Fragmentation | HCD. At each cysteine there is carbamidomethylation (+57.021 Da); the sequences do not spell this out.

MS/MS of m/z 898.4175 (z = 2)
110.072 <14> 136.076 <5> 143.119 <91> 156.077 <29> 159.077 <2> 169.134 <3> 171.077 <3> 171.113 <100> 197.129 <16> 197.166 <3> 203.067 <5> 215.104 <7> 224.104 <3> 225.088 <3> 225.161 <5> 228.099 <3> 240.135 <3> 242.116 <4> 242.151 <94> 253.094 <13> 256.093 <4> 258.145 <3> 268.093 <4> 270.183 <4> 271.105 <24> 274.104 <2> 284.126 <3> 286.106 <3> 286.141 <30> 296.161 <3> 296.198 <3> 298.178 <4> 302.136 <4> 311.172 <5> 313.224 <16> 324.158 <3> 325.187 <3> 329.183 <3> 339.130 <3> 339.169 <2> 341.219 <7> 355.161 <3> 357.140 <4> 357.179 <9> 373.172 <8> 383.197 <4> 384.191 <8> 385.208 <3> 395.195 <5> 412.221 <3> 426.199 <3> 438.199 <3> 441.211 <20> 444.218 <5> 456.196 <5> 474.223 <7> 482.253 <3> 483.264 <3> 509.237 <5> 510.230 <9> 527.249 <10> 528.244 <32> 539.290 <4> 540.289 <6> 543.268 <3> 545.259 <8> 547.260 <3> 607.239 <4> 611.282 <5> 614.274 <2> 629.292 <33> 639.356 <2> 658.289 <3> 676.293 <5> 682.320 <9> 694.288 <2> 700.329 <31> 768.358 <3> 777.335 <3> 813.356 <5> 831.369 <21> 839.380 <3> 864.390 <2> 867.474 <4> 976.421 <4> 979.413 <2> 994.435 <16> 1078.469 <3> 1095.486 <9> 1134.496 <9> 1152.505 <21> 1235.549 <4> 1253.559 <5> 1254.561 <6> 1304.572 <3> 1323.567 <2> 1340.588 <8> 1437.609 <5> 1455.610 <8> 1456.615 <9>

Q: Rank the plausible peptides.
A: AVAVDSTGTYMATSGLDH
Match confidence: 99%
Close rivals: none

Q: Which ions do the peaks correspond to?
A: immonium H = 110.072 | immonium Y = 136.076 | a2 = 143.119 | y1 = 156.077 | int. TG = 159.077 | b2 = 171.113 | int. DS = 203.067 | int. VD = 215.104 | int. SGL-18 = 240.135 | b3 = 242.151 | y2-18 = 253.094 | int. SGL = 258.145 | int. VAV = 270.183 | y2 = 271.105 | int. VDS-18 = 284.126 | int. AVD = 286.141 | int. VDS = 302.136 | a4 = 313.224 | b4 = 341.219 | int. AVDS = 373.172 | y3 = 384.191 | int. VAVD = 385.208 | y4 = 441.211 | y5-18 = 510.230 | y5 = 528.244 | y6-18 = 611.282 | y6 = 629.292 | y7-18 = 682.320 | y7 = 700.329 | y16^2 = 813.356 | y8 = 831.369 | y9-18 = 976.421 | y9 = 994.435 | y10 = 1095.486 | y11-18 = 1134.496 | y11 = 1152.505 | y12-18 = 1235.549 | y12 = 1253.559 | y12 M+1 = 1254.561 | y13 = 1340.588 | y14-18 = 1437.609 | y14 = 1455.610 | y14 M+1 = 1456.615

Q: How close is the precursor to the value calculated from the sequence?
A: Since the calculated m/z is 898.4120, the error works out to +6.1 ppm.

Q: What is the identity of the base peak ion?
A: The peak at m/z 171.113 is b2: the first 2 residues (AV), charge 1+.

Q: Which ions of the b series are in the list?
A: b2, b3 and b4.

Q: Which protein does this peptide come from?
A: WD repeat-containing protein 46 (WDR46, O15213), residues 364 to 381.